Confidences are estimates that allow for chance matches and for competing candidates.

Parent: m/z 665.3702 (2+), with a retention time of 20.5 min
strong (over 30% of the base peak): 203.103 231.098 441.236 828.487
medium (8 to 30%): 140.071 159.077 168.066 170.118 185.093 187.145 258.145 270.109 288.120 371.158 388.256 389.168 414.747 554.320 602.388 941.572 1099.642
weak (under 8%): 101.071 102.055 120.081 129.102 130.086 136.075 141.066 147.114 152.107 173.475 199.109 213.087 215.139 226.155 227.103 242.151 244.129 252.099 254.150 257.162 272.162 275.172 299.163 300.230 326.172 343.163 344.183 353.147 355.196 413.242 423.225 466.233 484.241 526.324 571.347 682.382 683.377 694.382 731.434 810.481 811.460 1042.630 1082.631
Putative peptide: TEGTLPEK(hib)LQK
ID confidence: 90%
Mods: hydroxyisobutyrylation on K8 | Formula: C58H100N14O21 | Monoisotopic mass: 1328.7187 Da | Error: +5.3 ppm | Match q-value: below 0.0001 | From protein: Sodium- and chloride-dependent GABA transporter 3 (Slc6a11, P31650) | Organism: Mus musculus | Precursor neutral mass: 1328.726 Da
Fragment matches:
147.114  y1
275.172  y2
388.256  y3
602.388  y4
731.434  y5
828.487  y6
414.747  y6++
941.572  y7
1099.642  y9
231.098  b2
288.120  b3
389.168  b4
129.102  y1-H2O
130.086  y1-NH3
257.162  y2-H2O
258.145  y2-NH3
810.481  y6-H2O
811.460  y6-NH3
213.087  b2-H2O
270.109  b3-H2O
371.158  b4-H2O
484.241  b5-H2O
203.103  a2
141.066  internal GT-H2O
159.077  internal GT
187.145  internal TL-CO
199.109  internal PE-CO
215.139  internal TL
227.103  internal PE
242.151  internal LQ
254.150  internal GTL-H2O
272.162  internal GTL
326.172  internal EK(hib)-H2O
344.183  internal EK(hib)
423.225  internal PEK(hib)-H2O
441.236  internal PEK(hib)
554.320  internal LPEK(hib)
682.382  internal PEK(hib)LQ
101.071  imm(Q)
102.055  imm(E)

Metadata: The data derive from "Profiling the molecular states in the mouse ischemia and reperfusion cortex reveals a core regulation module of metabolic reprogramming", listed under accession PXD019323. The sample material stems from Mus musculus. Brain tissue lysed in 8 M urea, reduced, alkylated, trypsin digested; lactylpeptides enriched with pan anti-lactyllysine antibody beads; nanoLC (EASY-nLC 1000, 15 cm C18) on Q Exactive Plus, DDA top 12. For digestion, trypsin was used. Note that the data were acquired on Q Exactive Plus with HCD fragmentation.